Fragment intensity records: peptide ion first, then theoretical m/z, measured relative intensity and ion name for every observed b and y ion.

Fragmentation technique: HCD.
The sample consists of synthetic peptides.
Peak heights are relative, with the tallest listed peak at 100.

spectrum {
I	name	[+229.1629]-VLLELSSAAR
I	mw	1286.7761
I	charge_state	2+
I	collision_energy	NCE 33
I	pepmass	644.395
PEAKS
175.119,66% [y1]
246.156,3% [y2]
317.193,4% [y3]
329.239,100% [b1]
404.225,6% [y4]
442.323,39% [b2]
491.257,9% [y5]
555.407,17% [b3]
604.341,24% [y6]
684.449,33% [b4]
733.384,9% [y7]
797.533,6% [b5]
846.468,10% [y8]
884.565,4% [b6]
959.552,14% [y9]
1113.672,3% [b9]
}

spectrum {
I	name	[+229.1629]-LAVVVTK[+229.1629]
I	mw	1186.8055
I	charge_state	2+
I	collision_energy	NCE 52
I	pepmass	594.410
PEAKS
343.254,74% [b1]
376.276,25% [y1]
414.291,100% [b2]
477.323,20% [y2]
513.360,58% [b3]
576.392,14% [y3]
612.428,17% [b4]
675.460,5% [y4]
711.497,2% [b5]
774.529,2% [y5]
}

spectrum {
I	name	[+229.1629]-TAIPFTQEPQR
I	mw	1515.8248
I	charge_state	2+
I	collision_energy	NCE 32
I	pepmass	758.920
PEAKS
175.119,13% [y1]
331.218,20% [b1]
400.230,39% [y3]
402.255,61% [b2]
501.754,2% [y8(2+)]
515.339,87% [b3]
529.273,3% [y4]
612.392,1% [b4]
657.331,3% [y5]
860.508,5% [b6]
905.448,4% [y7]
988.567,5% [b7]
1002.500,100% [y8]
1115.584,12% [y9]
1117.609,21% [b8]
1186.621,17% [y10]
1342.720,4% [b10]
}

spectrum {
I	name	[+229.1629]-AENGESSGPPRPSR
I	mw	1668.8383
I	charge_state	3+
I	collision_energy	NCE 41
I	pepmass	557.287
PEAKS
175.119,77% [y1]
262.151,5% [y2]
301.207,33% [b1]
306.682,8% [y5(2+)]
355.209,24% [y6(2+)]
359.204,68% [y3]
383.720,17% [y7(2+)]
427.236,12% [y8(2+)]
430.250,53% [b2]
470.752,54% [y9(2+)]
544.293,36% [b3]
563.784,18% [y11(2+)]
601.314,100% [b4]
620.805,25% [y12(2+)]
685.326,22% [y13(2+)]
709.410,11% [y6]
730.357,73% [b5]
817.389,23% [b6]
904.421,16% [b7]
940.496,7% [y9]
961.442,29% [b8]
}

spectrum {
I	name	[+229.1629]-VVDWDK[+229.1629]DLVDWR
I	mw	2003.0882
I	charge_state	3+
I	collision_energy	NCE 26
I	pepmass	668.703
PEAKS
361.198,79% [y2]
543.334,8% [b3]
580.835,8% [y7(2+)]
658.866,10% [b7(2+)]
688.378,3% [y5]
731.388,10% [y9(2+)]
822.456,100% [b10(2+)]
844.440,3% [b5]
}

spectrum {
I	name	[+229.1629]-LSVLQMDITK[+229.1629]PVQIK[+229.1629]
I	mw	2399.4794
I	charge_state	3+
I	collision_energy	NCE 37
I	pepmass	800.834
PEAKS
343.254,31% [b1]
376.276,43% [y1]
407.273,2% [y5(2+)]
430.286,26% [b2]
489.360,20% [y2]
529.355,33% [b3]
585.902,16% [y6(2+)]
617.418,22% [y3]
636.426,17% [y7(2+)]
642.439,29% [b4]
692.968,63% [y8(2+)]
716.487,5% [y4]
750.482,10% [y9(2+)]
770.497,23% [b5]
794.481,55% [b10(2+)]
813.540,100% [y5]
816.002,11% [y10(2+)]
843.007,3% [b11(2+)]
880.031,13% [y11(2+)]
892.541,9% [b12(2+)]
901.538,9% [b6]
936.573,18% [y12(2+)]
956.571,14% [b13(2+)]
986.107,7% [y13(2+)]
1013.113,7% [b14(2+)]
1016.565,47% [b7]
1029.624,19% [y14(2+)]
1129.649,15% [b8]
1170.797,6% [y6]
1230.697,8% [b9]
1271.845,5% [y7]
1384.929,2% [y8]
1499.956,2% [y9]
1587.954,3% [b10]
1630.997,2% [y10]
}